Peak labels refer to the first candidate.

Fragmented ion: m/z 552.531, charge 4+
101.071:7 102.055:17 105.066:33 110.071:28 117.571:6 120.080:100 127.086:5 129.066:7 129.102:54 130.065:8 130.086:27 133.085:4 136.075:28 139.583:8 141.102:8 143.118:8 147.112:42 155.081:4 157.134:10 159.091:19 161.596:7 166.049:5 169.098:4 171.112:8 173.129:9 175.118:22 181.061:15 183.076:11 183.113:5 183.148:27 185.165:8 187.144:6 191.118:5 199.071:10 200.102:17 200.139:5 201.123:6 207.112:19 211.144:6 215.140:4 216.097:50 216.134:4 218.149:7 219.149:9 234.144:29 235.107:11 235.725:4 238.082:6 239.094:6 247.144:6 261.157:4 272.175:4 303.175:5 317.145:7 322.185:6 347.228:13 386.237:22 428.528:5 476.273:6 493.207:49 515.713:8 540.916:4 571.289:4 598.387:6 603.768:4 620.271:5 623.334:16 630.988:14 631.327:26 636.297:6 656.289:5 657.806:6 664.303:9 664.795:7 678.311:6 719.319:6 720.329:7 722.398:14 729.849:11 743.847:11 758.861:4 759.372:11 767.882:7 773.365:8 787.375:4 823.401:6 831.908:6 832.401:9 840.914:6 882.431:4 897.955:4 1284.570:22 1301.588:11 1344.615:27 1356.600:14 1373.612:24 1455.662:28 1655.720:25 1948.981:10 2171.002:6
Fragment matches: 147.112 (y1 +K), 234.144 (y2 +S), 347.228 (y3 +L), 476.273 (y4 +E), 623.334 (y5 +F), 722.398 (y6 +V), 840.914 (y15(2+)), 630.988 (y17(3+) +PI), 216.097 (b2 +SQ), 317.145 (b3 +T), 515.713 (b9(2+)), 1301.588 (b12 +IAS), 129.102 (y1-H2O), 130.086 (y1-NH3), 216.134 (y2-H2O), 831.908 (y15-H2O(2+)), 832.401 (y15-NH3(2+)), 199.071 (b2-NH3), 1284.570 (b12-NH3), 322.185 (internal AHI), 101.071 (Q immonium), 102.055 (E immonium), 110.071 (H immonium), 120.080 (F immonium), 631.327 (y17(3+) isotope)
Candidates, best first:
#1 SQTPIEQAHIASAIVFELSK + a calcium ion in place of two protons (+37.947 Da) (site open), probable
Precursor neutral mass: 2206.095 Da

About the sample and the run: Digestion of the proteins employed trypsin. For these measurements the instrument was Q Exactive. Fragment m/z values are singly charged equivalents where a charge could be assigned, and as recorded otherwise.